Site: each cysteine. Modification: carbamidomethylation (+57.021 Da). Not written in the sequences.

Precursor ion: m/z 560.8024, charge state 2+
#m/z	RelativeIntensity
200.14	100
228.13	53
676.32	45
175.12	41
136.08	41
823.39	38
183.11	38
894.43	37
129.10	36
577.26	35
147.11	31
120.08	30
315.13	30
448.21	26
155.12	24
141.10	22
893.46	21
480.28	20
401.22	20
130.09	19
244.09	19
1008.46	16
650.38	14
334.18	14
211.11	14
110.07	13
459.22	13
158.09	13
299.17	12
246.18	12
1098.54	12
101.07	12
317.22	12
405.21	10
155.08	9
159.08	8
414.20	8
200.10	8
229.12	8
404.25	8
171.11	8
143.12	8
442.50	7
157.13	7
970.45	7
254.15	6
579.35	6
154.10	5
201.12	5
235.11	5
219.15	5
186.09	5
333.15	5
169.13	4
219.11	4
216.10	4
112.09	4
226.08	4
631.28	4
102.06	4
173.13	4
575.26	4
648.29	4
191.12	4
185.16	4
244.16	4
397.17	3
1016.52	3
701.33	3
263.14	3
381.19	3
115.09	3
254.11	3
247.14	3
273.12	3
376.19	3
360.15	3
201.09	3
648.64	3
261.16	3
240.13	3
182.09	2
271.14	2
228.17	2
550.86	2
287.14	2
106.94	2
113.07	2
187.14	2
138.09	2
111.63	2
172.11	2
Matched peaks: 147.11 -> y1+ +K; 246.18 -> y2+ +V; 317.22 -> y3+ +A; 480.28 -> y4+ +Y; 579.35 -> y5+ +V; 650.38 -> y6+ +A; 893.46 -> y8+ +NE; 228.13 -> b2+ +NI; 129.10 -> y1-H2O+; 130.09 -> y1-NH3+; 228.17 -> y2-H2O+; 211.11 -> b2-NH3+; 200.14 -> a2+; 315.13 -> NEA internal; 334.18 -> AVY internal; 405.21 -> AVYA internal; 414.20 -> NEAV internal; 102.06 -> imm(E); 136.08 -> imm(Y)
Matches:
* NINEAVYAVK [firm]
Mods: none | Elemental formula: C50H81N13O16 | Calculated mass: 1119.5924 Da | Matched intensity: 39% | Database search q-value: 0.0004 | Precursor neutral mass: 1119.590 Da | Stretches of unproven order: N1-I2, N3-E4
Likely interfering peptide: INAFVEASDR (2+, m/z 561.28): 175.12 -> y1+; 299.17 -> b3+; 448.21 -> y4+; 577.26 -> y5+; 676.32 -> y6+; 823.39 -> y7+; 894.43 -> y8+

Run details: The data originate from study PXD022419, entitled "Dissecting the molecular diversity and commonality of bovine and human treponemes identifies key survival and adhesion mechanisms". Conditions of this sample: material: cell pellet. Protease: trypsin. Measurements were performed with Q Exactive as the instrument.